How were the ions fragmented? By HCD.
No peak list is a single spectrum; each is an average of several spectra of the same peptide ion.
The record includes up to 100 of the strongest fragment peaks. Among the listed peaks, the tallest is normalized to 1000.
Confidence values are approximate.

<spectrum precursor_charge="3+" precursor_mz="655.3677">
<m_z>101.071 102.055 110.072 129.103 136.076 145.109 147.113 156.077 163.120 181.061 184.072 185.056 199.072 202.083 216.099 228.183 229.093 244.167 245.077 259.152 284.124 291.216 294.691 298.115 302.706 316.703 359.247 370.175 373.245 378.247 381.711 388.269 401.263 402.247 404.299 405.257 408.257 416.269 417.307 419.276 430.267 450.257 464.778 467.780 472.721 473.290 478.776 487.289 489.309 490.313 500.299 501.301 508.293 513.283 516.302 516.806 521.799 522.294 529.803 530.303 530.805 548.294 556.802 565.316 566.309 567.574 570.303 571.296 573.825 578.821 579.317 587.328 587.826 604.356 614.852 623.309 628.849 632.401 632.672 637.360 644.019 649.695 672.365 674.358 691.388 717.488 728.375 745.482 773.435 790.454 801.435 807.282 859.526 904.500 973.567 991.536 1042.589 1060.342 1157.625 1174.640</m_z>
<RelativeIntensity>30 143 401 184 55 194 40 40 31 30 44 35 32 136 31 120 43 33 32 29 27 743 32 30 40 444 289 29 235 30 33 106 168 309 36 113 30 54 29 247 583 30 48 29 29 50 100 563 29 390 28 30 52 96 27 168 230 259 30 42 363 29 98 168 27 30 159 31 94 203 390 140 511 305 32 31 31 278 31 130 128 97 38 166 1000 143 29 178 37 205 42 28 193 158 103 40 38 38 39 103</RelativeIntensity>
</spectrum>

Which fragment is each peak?
101.071  Q immonium
145.109  whole tag
184.072  internal-NS-H2O
202.083  internal-NS
216.099  internal-TN
229.093  internal-NN
291.216  y1
316.703  b3++
373.245  b4++
401.263  y2-H2O
402.247  y2-NH3
417.307  b1
419.276  y2
430.267  b5++
473.290  y3-NH3
478.776  b6-NH3++
487.289  b6++
490.313  y3
521.799  b7-H2O++
522.294  b7-NH3++
530.805  b7++
578.821  b8-H2O++
579.317  b8-NH3++
587.328  y4-NH3
587.826  b8++
604.356  y4
628.849  b9-NH3++
632.401  b3
637.360  b9++
649.695  parent-NH3+++
672.365  b10-NH3++
674.358  y5-NH3
691.388  y5
717.488  a4
745.482  b4
790.454  y6
859.526  b5
904.500  y7
973.567  b6
991.536  y8
1042.589  b7-H2O
1157.625  b8-NH3
1174.640  b8

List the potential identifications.
- (+144.10)-K(+144.10)TNINNSNVSNAQK(+144.10) (99%)